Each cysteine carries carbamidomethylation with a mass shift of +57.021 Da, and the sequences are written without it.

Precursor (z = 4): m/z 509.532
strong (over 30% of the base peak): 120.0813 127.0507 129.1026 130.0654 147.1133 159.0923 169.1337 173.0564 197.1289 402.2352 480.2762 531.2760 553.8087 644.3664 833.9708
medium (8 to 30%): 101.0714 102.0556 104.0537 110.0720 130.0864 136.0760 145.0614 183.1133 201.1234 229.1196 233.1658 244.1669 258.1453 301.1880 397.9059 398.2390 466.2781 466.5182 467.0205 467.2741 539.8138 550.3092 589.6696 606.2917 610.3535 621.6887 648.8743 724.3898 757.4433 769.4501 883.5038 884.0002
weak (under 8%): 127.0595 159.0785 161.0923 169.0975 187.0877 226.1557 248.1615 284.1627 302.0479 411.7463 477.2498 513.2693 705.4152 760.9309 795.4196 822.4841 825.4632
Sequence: GDPVEQLVRHFLIETGPK
Match confidence: secure, 99%
Calculated monoisotopic mass: 2034.0898 Da
Cleavages seen: 13 of 17
From protein: Tensin-2 (TNS2, Q63HR2)
Residues: 1192-1209
Observed mass: 2034.099 Da
Peaks accounted for: 101.07 Q immonium, 102.06 E immonium, 110.07 H immonium, 120.08 F immonium, 129.10 y1-H2O, 130.09 y1-NH3, 145.06 a2, 147.11 y1, 173.06 b2, 226.16 y2-H2O, 244.17 y2, 284.16 y3-NH3, 301.19 y3, 402.24 y4, 466.52 y16++++, 513.27 y5-H2O, 531.28 y5, 621.69 y16+++, 644.37 y6, 648.87 y11++, 705.42 y12++, 757.44 y7, 760.93 y13-NH3++, 769.45 y13++, 825.46 y14-NH3++, 833.97 y14++, 883.50 y15++, 884.00 y15++ 13C

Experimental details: Sample species: Homo sapiens. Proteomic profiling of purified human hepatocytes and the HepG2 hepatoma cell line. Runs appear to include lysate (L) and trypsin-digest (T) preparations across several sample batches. Sample details: method: Q Exactive, LC-MS/MS. The peptides come from proteins digested with trypsin. Peptides were fragmented with HCD.